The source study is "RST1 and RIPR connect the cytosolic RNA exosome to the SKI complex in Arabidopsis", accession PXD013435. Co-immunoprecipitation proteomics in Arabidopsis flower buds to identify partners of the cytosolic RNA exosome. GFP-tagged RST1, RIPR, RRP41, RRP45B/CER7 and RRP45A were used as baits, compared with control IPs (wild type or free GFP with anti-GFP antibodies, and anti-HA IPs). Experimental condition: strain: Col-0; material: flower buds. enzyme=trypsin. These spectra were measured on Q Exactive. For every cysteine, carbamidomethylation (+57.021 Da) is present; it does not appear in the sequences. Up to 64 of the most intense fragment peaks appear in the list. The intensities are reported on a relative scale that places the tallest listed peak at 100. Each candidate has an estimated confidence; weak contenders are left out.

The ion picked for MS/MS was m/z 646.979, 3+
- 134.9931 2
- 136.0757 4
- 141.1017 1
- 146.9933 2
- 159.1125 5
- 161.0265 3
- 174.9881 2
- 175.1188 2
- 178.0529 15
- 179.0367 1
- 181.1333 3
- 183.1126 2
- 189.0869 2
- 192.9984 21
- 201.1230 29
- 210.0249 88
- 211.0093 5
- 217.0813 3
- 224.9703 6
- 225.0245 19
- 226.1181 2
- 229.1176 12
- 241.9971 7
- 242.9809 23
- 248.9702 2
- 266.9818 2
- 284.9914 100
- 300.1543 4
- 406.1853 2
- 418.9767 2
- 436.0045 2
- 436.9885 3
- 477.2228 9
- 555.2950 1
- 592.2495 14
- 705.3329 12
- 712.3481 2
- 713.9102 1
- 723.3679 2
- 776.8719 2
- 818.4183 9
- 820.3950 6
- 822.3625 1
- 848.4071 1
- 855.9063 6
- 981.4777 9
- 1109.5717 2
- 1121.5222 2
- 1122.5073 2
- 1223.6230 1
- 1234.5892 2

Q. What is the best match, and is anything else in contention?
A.
1. DLASEEANKYLIDACAR [firm, 99%]

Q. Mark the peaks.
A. y1 at 175.1188; y3 at 406.1853; y4 at 477.2228; y5 at 592.2495; y6 at 705.3329; y7 at 818.4183; y8 at 981.4777; y9 at 1109.5717; y9++ at 555.2950; y10 at 1223.6230; y12++ at 712.3481; y13++ at 776.8719; y14++ at 820.3950; y15++ at 855.9063; b2 at 229.1176; b3 at 300.1543; b11 at 1234.5892; a2 at 201.1230; Y immonium at 136.0757

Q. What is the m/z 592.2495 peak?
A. The signal at m/z 592.2495 corresponds to y5, namely the last 5 residues (DACAR), charge 1+.

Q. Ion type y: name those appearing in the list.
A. y1, y3, y4, y5, y6, y7, y8, y9, y10, y12, y13, y14 and y15.